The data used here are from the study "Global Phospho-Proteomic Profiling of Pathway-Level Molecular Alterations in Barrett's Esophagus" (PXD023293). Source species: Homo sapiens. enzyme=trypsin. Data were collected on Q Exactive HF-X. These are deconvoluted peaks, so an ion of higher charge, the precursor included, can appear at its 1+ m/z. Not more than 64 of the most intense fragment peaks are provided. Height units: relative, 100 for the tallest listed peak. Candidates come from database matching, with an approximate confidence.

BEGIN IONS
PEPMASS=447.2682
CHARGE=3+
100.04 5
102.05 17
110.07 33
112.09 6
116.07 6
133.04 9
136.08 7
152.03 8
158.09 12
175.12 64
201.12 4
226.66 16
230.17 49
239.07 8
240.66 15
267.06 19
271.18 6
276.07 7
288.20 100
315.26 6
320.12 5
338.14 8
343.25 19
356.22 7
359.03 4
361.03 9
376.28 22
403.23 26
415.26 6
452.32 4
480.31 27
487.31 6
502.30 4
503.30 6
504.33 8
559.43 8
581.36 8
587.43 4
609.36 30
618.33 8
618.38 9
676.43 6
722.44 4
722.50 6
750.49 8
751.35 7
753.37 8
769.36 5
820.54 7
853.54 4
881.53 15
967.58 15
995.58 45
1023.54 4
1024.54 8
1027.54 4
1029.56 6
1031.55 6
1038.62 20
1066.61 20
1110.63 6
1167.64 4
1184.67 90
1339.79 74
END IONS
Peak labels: 175.12 is y1; 753.37 is y6; 587.43 is b1; 750.49 is b2; 881.53 is b3; 995.58 is b4; 1066.61 is b5; 158.09 is y1-NH3; 559.43 is a1; 722.50 is a2; 853.54 is a3; 967.58 is a4; 1038.62 is a5; 1339.79 is precursor; 112.09 is Imm-R-NH3; 136.08 is Imm-Y; 230.17 is tag ion
Candidates: {"(+229.16)-K(+229.16)YMNAVR": "near certain"}
Formula: C54[13C]8H104N14[15N]2O14S
Calculated monoisotopic mass: 1338.7848 Da
Precursor mass error: -1.5 ppm
Intensity explained: 36%
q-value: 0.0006
From protein: Elongation factor-like GTPase 1 (EFL1, Q7Z2Z2)
Location: 1089-1095